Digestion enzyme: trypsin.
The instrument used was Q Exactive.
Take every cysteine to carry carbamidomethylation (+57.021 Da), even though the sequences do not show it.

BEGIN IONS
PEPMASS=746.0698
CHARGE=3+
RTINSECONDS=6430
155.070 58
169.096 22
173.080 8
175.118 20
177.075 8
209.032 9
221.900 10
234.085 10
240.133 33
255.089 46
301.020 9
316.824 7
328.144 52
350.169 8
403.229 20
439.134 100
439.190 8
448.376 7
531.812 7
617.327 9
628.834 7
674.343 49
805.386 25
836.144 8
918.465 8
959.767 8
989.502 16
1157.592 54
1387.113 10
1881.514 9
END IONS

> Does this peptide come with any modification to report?
No, nothing to report.

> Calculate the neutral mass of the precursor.
Neutral mass: 2235.188 Da; formula: (m/z − 1.00728) × 3.

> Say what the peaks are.
y1 = 175.118, y3 = 403.229, y5 = 617.327, y6 = 674.343, y7 = 805.386, y8 = 918.465, y9 = 989.502, y11 = 1157.592, y12^2 = 628.834, b3 = 350.169, internal-PAA = 240.133

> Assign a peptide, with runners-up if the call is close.
  YSVLSLFGLVPAALMGVDVER 0.99

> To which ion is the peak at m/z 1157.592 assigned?
m/z 1157.592 is y11: the last 11 residues (PAALMGVDVER), charge 1+.

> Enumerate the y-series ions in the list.
y1, y3, y5, y6, y7, y8, y9, y11 and y12.